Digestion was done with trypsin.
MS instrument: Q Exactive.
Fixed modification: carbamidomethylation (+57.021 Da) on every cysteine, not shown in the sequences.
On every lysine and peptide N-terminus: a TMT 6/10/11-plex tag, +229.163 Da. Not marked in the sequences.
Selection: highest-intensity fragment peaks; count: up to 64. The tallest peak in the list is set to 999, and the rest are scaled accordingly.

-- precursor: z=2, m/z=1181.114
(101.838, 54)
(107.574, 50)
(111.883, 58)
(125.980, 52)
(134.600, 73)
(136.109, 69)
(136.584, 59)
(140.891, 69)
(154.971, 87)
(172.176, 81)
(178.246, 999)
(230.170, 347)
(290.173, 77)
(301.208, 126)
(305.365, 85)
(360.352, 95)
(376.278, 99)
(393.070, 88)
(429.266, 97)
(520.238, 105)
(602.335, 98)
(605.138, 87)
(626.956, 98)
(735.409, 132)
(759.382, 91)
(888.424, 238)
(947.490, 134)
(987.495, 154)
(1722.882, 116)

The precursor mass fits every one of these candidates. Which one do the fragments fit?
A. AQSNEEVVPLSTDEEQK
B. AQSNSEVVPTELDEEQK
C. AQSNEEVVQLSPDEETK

The peptide is AQSNEEVVQLSPDEETK (C).

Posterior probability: 99%
Interpreted peaks: intact tag = 230.170, b1 = 301.208, y1 = 376.278, b2 = 429.266, y4 = 735.409, b5 = 759.382, b6 = 888.424, y6 = 947.490, b7 = 987.495